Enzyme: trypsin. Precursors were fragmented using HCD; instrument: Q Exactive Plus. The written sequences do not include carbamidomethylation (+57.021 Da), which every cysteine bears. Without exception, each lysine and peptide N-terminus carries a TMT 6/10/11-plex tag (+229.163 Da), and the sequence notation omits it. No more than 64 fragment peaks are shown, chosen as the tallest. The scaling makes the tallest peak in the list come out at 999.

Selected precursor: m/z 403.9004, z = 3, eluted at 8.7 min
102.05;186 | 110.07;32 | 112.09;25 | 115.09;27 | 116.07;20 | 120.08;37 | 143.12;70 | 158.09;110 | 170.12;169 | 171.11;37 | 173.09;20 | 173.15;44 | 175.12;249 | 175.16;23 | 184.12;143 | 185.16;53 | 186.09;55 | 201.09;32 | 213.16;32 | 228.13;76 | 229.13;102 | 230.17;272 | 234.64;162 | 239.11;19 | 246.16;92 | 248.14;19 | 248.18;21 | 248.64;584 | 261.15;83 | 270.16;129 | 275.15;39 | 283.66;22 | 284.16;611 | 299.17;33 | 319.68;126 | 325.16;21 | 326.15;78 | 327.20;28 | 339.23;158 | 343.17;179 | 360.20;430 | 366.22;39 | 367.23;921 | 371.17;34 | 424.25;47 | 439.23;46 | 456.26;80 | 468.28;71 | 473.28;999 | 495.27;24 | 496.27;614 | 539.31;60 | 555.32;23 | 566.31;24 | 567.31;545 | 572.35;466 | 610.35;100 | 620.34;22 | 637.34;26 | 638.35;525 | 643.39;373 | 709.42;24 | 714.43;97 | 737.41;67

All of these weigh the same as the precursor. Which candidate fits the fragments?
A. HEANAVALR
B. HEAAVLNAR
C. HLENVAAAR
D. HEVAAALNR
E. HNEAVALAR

B, which is HEAAVLNAR.

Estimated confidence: 0.99
Fragment ions: 175.12: y1 +R | 246.16: y2 +A | 360.20: y3 +N | 473.28: y4 +L | 572.35: y5 +V | 643.39: y6 +A | 714.43: y7 +A | 367.23: b1 +H | 184.12: b1++ | 496.27: b2 +E | 248.64: b2++ | 567.31: b3 +A | 284.16: b3++ | 638.35: b4 +A | 319.68: b4++ | 737.41: b5 +V | 158.09: y1-NH3 | 229.13: y2-NH3 | 343.17: y3-NH3 | 456.26: y4-NH3 | 555.32: y5-NH3 | 275.15: b3-H2O++ | 620.34: b4-H2O | 339.23: a1 | 468.28: a2 | 539.31: a3 | 610.35: a4 | 709.42: a5 | 143.12: AV-CO internal | 171.11: AV internal | 173.09: EA-CO internal | 185.16: VL-CO internal | 186.09: NA internal | 201.09: EA internal | 213.16: VL internal | 228.13: LN internal | 299.17: LNA internal | 327.20: VLN internal | 102.05: immonium E | 110.07: immonium H | 112.09: immonium R-NH3 | 230.17: tag ion